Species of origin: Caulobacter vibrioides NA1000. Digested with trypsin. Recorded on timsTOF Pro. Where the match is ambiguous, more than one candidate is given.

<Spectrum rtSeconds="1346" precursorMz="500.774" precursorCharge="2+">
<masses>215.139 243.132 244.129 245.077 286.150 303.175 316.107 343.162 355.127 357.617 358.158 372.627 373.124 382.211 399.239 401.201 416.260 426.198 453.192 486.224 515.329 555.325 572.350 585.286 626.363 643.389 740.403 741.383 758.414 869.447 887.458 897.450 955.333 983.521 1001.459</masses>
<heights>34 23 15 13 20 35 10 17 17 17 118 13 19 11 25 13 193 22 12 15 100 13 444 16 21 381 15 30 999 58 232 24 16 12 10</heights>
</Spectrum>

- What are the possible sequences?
  1) LEDAGVIQR [99%]

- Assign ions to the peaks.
  215.139 a(2); 243.132 b(2); 245.077 int. ED; 286.150 y(2)-17; 303.175 y(2); 343.162 int. DAGV; 358.158 b(3); 399.239 y(3)-17; 416.260 y(3); 486.224 b(5); 515.329 y(4); 555.325 y(5)-17; 572.350 y(5); 585.286 b(6); 626.363 y(6)-17; 643.389 y(6); 740.403 y(7)-18; 741.383 y(7)-17; 758.414 y(7); 869.447 y(8)-18; 887.458 y(8)